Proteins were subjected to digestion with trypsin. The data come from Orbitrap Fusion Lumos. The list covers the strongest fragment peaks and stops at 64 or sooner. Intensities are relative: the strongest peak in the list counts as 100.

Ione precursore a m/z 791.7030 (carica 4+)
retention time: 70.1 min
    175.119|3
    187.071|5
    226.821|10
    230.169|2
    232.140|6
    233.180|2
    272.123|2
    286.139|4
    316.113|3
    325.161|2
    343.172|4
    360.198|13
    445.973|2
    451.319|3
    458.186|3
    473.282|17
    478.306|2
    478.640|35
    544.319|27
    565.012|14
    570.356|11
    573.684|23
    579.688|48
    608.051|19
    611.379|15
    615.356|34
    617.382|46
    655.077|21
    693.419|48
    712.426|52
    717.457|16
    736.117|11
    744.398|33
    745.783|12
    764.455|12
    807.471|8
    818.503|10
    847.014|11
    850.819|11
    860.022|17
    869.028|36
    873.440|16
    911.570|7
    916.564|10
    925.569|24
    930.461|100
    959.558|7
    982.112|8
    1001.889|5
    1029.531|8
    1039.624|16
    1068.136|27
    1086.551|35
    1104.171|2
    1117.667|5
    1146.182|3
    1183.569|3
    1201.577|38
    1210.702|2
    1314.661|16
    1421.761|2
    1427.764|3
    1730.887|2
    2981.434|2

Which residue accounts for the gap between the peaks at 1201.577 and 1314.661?
The two peaks differ by 113.084; this matches leucine or isoleucine (L/I), residue mass 113.084.

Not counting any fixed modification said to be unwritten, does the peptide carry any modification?
Yes. Modification entry: a TMTpro tag on the N-terminus and a TMTpro tag on K6.

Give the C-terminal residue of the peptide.
It is arginine (R).

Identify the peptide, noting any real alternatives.
(tmtpro)-RVVINK(tmtpro)DTTTIIDGVGEEAAIQGR - firm, 99%

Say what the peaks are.
175.119 y1+, 187.071 int GE, 232.140 y2+, 272.123 int DGV, 286.139 int IDG, 316.113 int GEE, 343.172 y3-NH3+, 360.198 y3+, 473.282 y4+, 478.640 b7+++, 544.319 y5+, 579.688 b10+++, 615.356 y6+, 617.382 b11+++, 655.077 b12+++, 693.419 b13+++, 712.426 b14+++, 717.457 b7++, 744.398 y7+, 764.455 b16+++, 807.471 b17+++, 818.503 b9++, 860.022 b10-H2O++, 869.028 b10++, 873.440 y8+, 916.564 b11-H2O++, 925.569 b11++, 930.461 y9+, 982.112 b12++, 1029.531 y10+, 1039.624 b13++, 1068.136 b14++, 1086.551 y11+, 1117.667 b15++, 1146.182 b16++, 1183.569 y12-H2O+, 1201.577 y12+, 1210.702 b17++, 1314.661 y13+, 1730.887 y17+

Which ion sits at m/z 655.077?
The ion at m/z 655.077 is b12+++, corresponding to the first 12 residues (RVVINKDTTTII), charge 3+.

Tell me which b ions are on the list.
b7, b9, b10, b11, b12, b13, b14, b15, b16 and b17.

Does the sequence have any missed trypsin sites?
2 left uncut: after R1 and K6.